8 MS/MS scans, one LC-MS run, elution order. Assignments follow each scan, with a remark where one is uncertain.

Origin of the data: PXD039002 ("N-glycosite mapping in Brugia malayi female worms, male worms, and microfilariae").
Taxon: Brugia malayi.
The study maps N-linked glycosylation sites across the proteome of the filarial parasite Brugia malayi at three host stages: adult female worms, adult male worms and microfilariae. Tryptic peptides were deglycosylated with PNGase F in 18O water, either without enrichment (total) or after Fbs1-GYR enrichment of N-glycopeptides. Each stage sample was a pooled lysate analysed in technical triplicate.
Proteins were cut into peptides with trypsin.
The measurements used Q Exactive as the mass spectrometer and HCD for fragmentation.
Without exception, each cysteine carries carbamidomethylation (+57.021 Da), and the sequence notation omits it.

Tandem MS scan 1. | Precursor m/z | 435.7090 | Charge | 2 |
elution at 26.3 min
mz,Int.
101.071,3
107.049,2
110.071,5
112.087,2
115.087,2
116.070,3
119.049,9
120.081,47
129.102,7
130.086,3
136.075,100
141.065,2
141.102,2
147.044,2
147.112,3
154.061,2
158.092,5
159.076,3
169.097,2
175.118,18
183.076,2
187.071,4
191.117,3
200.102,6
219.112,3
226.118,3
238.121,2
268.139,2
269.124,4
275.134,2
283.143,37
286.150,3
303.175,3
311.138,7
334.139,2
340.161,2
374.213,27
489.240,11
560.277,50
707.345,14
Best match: YFADAQR (prob. 99%)
Precursor mass error: +0.3 ppm
Backbone bonds with an ion: 6 of 6
Precursor neutral mass: 869.403 Da
Fragment assignments: 136.075 is Imm-Y, 560.277 is y5, 120.081 is Imm-F, 283.143 is a2, 374.213 is y3, 175.118 is y1, 707.345 is y6, 489.240 is y4, 311.138 is b2, 200.102 is internal AQ, 158.092 is y1-NH3, 187.071 is internal AD, 159.076 is internal AD-CO, 286.150 is y2-NH3, 101.071 is Imm-Q, 191.117 is internal FA-CO, 303.175 is y2, 219.112 is internal FA, 112.087 is Imm-R-NH3, 334.139 is internal FAD

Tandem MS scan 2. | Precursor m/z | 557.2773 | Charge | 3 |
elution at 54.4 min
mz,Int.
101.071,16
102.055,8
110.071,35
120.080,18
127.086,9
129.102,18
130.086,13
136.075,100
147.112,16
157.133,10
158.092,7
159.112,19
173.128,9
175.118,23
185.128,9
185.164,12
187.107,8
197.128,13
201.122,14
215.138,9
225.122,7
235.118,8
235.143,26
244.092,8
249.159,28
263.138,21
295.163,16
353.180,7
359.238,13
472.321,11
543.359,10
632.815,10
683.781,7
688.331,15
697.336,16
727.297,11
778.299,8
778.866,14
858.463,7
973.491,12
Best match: LYEGPHDDEAAIAIR (prob. 99%)
Precursor mass error: -0.4 ppm
Backbone bonds with an ion: 8 of 14
Precursor neutral mass: 1668.810 Da
Fragment assignments: 136.075 is Imm-Y, 110.071 is Imm-H, 249.159 is a2, 175.118 is y1, 688.331 is y13-H2O^2, 778.866 is y14^2, 359.238 is y3, 973.491 is y9, 472.321 is y4, 543.359 is y5, 157.133 is internal AI-CO, 632.815 is y12^2, 185.128 is internal AI, 235.118 is internal PH, 102.055 is Imm-E, 858.463 is y8, 158.092 is y1-NH3

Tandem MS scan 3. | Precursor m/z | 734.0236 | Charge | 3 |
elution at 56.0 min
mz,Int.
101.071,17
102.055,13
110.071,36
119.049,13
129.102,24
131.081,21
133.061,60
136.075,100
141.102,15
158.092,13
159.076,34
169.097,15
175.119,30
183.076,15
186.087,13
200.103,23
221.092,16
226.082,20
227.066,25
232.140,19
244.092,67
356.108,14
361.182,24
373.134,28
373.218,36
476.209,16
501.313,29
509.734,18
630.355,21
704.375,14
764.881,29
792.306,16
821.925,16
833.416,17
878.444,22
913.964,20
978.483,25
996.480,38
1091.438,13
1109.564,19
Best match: DQEANLDNANEELIEKPTR via the M+1 peak (prob. 90%)
Backbone bonds with an ion: 8 of 18
Precursor neutral mass: 2199.049 Da (M+1 peak)
Fragment assignments: 244.092 is b2, 373.218 is y3, 175.119 is y1, 764.881 is y13^2, 501.313 is y4, 373.134 is b3, 227.066 is b2-NH3, 978.483 is y17^2, 878.444 is y15^2, 630.355 is y5, 913.964 is y16^2, 226.082 is b2-H2O, 101.071 is Imm-Q, 356.108 is b3-NH3, 158.092 is y1-NH3, 102.055 is Imm-E

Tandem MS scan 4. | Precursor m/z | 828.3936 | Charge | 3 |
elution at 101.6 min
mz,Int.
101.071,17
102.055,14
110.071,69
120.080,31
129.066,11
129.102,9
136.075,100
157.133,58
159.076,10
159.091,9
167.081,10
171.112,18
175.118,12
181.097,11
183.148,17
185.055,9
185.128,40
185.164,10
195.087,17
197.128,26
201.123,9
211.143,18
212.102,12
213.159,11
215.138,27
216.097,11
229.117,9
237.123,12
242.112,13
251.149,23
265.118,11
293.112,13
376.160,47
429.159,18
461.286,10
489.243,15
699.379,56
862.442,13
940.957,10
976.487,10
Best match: AIITGTYEPTDDETNYPILHGY (prob. 90%)
Precursor mass error: +2.0 ppm
Backbone bonds with an ion: 6 of 21
Precursor neutral mass: 2482.159 Da
Fragment assignments: 136.075 is Imm-Y, 110.071 is Imm-H, 157.133 is a2, 699.379 is y6, 376.160 is y3, 185.128 is b2, 215.138 is internal IT, 197.128 is internal IT-H2O, 251.149 is internal LH, 211.143 is internal PI, 429.159 is internal PTDD, 195.087 is internal HG, 183.148 is internal PI-CO, 489.243 is y4, 102.055 is Imm-E, 862.442 is y7, 293.112 is internal YE, 237.123 is internal TY-CO, 265.118 is internal TY, 216.097 is internal TN, 461.286 is internal PILH, 159.076 is internal TG, 976.487 is y8

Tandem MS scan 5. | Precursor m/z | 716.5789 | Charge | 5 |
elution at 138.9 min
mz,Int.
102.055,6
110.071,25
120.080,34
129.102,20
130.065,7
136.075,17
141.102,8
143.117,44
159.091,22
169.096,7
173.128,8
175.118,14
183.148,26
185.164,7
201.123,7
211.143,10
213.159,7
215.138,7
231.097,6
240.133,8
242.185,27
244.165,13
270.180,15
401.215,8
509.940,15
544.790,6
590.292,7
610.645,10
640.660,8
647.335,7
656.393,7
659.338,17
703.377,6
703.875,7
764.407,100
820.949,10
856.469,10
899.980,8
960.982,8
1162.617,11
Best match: KLESVVPEHCIIASNTSALPITEIASASTRPER via the M+2 peak (prob. 65%); alternatively KLESVVPEHCIIASN(+0.98)TSALPITEIASASTRPER via the M+1 peak (prob. 25%)
The 1 Da shift has two readings: isotope or deamidation.
Precursor neutral mass: 3577.858 Da (M+2 peak)
Fragment assignments for the leading candidate: 764.407 is y14^2, 242.185 is b2, 183.148 is internal LP-CO, 110.071 is Imm-H, 659.338 is y12^2, 509.940 is y14^3, 175.118 is y1, 820.949 is y15^2, 856.469 is y16^2, 211.143 is internal LP, 401.215 is y3, 899.980 is y17^2, 656.393 is b6, 590.292 is b10^2, 703.875 is b12^2 M+1, 215.138 is internal IT, 102.055 is Imm-E, 703.377 is b12^2, 231.097 is internal TE

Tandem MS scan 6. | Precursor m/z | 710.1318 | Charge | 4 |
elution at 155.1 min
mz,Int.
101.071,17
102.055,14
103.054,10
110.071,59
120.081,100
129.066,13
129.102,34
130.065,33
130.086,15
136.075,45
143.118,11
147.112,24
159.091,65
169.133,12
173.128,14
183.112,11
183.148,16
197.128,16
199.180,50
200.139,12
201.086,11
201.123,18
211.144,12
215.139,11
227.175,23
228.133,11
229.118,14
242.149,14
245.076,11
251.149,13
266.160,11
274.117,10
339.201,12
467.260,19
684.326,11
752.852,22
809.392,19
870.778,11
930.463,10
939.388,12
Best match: LIPLQQWVQLISTNEGAEYQQLHK via the M+1 peak (prob. 60%)
Precursor neutral mass: 2836.498 Da (M+1 peak)
Fragment assignments: 159.091 is Imm-W, 110.071 is Imm-H, 199.180 is a2, 136.075 is Imm-Y, 129.102 is y1-H2O, 147.112 is y1, 227.175 is b2, 752.852 is y13^2, 809.392 is y14^2, 467.260 is internal PLQQ, 101.071 is Imm-Q, 130.086 is y1-NH3, 102.055 is Imm-E, 339.201 is internal PLQ, 266.160 is y2-H2O, 870.778 is y22^3

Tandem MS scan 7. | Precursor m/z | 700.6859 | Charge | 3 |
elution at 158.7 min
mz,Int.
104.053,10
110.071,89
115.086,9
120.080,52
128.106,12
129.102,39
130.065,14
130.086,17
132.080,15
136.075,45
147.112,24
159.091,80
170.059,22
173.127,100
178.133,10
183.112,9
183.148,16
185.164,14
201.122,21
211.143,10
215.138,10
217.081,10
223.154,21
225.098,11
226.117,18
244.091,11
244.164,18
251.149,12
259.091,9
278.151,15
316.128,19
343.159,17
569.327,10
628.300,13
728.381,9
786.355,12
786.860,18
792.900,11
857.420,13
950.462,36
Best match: SIWEEIISHASQDINVMK (prob. 90%)
Precursor mass error: +0.1 ppm
Backbone bonds with an ion: 6 of 17
Precursor neutral mass: 2099.036 Da
Fragment assignments: 173.127 is a2, 110.071 is Imm-H, 159.091 is Imm-W, 129.102 is y1-H2O, 950.462 is y16^2, 147.112 is y1, 201.122 is b2, 316.128 is internal WE, 130.086 is y1-NH3, 343.159 is internal DIN, 278.151 is y2, 857.420 is y15^2, 225.098 is internal SH, 792.900 is y14^2, 244.091 is internal QD, 104.053 is Imm-M, 259.091 is internal EE, 183.112 is b2-H2O, 728.381 is y13^2

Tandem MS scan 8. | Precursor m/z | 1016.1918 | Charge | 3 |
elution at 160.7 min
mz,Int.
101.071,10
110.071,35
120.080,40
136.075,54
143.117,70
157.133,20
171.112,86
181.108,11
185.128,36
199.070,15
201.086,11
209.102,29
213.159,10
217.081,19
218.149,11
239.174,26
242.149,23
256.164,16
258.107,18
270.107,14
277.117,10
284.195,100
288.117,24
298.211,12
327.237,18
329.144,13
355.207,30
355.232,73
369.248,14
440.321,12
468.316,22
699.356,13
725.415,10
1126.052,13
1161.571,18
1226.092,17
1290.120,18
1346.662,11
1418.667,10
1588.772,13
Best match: AVLALQEASEAYLVGLFEDTNLCAIHAK (prob. 90%)
Precursor mass error: +1.8 ppm
Backbone bonds with an ion: 12 of 27
Precursor neutral mass: 3045.554 Da
Fragment assignments: 284.195 is b3, 171.112 is b2, 355.232 is b4, 143.117 is a2, 136.075 is Imm-Y, 120.080 is Imm-F, 185.128 is internal LA, 110.071 is Imm-H, 355.207 is y3, 209.102 is internal HA, 288.117 is internal EAS, 242.149 is internal LQ, 468.316 is b5, 157.133 is internal LA-CO, 217.081 is internal SE, 327.237 is a4, 1161.571 is y21^2, 1290.120 is y23^2, 258.107 is internal QE, 1226.092 is y22^2, 199.070 is internal SE-H2O, 270.107 is internal EAS-H2O, 329.144 is internal QEA, 1588.772 is y14, 699.356 is y6, 1126.052 is y20^2, 298.211 is internal LAL, 440.321 is a5, 201.086 is internal EA, 1346.662 is y24^2, 218.149 is y2, 181.108 is internal HA-CO, 1418.667 is y12, 213.159 is internal VL, 101.071 is Imm-Q, 725.415 is b7, 277.117 is internal FE